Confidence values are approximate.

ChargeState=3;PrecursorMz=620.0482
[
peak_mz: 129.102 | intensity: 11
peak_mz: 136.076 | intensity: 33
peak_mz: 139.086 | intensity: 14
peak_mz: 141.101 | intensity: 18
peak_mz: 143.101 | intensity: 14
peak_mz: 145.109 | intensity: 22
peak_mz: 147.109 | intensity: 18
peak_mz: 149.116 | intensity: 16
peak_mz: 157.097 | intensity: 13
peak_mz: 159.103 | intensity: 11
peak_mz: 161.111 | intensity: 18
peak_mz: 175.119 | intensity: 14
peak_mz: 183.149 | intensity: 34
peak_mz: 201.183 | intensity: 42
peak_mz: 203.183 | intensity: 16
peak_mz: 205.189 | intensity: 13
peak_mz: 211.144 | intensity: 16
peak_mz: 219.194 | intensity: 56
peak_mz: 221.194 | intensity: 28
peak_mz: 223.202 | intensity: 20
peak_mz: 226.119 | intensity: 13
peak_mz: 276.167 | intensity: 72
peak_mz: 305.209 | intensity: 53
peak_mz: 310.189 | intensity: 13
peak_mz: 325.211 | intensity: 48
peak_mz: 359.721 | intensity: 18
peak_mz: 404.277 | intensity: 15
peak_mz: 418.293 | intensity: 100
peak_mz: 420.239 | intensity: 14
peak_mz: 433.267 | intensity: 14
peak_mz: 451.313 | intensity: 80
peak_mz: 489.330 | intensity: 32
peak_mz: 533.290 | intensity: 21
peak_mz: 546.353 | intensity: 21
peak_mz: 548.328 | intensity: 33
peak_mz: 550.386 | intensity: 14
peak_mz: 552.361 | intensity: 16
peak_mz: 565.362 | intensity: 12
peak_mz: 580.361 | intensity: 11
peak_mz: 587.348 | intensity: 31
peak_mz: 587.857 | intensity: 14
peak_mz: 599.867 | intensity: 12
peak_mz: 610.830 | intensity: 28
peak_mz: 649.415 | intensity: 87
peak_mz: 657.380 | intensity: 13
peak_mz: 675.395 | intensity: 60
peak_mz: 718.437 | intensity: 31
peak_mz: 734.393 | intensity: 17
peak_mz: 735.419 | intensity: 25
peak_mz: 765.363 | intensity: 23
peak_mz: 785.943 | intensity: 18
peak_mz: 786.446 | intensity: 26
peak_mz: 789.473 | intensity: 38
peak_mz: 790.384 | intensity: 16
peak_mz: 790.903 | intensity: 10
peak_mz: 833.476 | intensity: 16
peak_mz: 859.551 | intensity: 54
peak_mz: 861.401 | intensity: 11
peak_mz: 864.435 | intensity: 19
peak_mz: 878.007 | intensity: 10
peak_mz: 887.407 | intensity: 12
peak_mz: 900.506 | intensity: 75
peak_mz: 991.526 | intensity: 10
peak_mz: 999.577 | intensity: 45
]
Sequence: (itraq8)-GAIEPAGVPLPTK(itraq8) (prob. 99%)
Calculated monoisotopic mass: 1857.1185 Da; Backbone bonds with an ion: 8 of 12; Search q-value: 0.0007; Source protein: Uncharacterized protein (PTTT1_LOCUS48312, A0A8J9SEJ9); Neutral mass: 1857.123 Da
Annotation: y(1) +K(itraq8) (451.313) | y(2) +T (552.361) | y(3) +P (649.415) | y(3)^2 (325.211) | y(5) +PL (859.551) | b(2) +(itraq8)-GA (433.267) | b(3) +I (546.353) | b(4) +E (675.395) | b(7) +PAG (900.506) | b(8) +V (999.577) | b(4)-18 (657.380) | PAG internal (226.119) | whole tag (305.209)

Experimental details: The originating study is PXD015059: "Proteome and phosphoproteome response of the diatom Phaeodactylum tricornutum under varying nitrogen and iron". Species sampled: Phaeodactylum tricornutum. Recorded for this sample: material: cells. Digestion enzyme: trypsin. Recorded on LTQ Orbitrap Velos.